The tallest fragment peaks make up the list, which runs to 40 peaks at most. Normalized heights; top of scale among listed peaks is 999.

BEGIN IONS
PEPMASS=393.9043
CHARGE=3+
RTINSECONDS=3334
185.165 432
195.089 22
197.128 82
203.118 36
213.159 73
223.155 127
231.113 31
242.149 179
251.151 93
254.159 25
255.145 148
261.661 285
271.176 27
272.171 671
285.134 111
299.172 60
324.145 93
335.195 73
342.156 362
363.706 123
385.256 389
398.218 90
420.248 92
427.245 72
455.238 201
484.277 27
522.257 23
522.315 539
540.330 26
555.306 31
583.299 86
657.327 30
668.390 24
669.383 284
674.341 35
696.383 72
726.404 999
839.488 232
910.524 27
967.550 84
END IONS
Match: VLGALGFHIPR
How sure: 99%
Modified residues: none; Error: -1.1 ppm; Bond coverage: 8 of 10; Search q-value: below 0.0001; Protein match: Cytoplasmic dynein 2 heavy chain 1 (LMXM_33_4160, E9B5L1); Taxon: Leishmania mexicana; Observed mass: 1178.691 Da; Residues the ladder does not order: V1-L2, P10-R11
Annotation: 185.165 is a2; 213.159 is b2; 223.155 is int HI-CO; 242.149 is int LGA; 251.151 is int HI; 254.159 is y2-H2O; 255.145 is y2-NH3; 261.661 is y4²⁺; 272.171 is y2; 285.134 is int FH; 299.172 is int GALG; 335.195 is y5²⁺; 342.156 is int GFH; 363.706 is y6²⁺; 385.256 is y3; 398.218 is int FHI; 420.248 is y7²⁺; 455.238 is int LGFH; 484.277 is y9²⁺; 522.315 is y4; 669.383 is y5; 726.404 is y6; 839.488 is y7; 910.524 is y8; 967.550 is y9

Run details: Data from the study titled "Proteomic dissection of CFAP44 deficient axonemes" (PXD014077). The sample material stems from Leishmania mexicana MHOM/GT/2001/U1103. Recorded for this sample: strain: MHOM/GT/2001/U1103 Cas9 T7; material: flagellar skeletons (axonemes) of promastigotes; genotype: parental (Cas9 T7); extract: detergent- and salt-insoluble flagellar skeleton fraction. Digestion protease: trypsin. These are HCD spectra acquired on Q Exactive.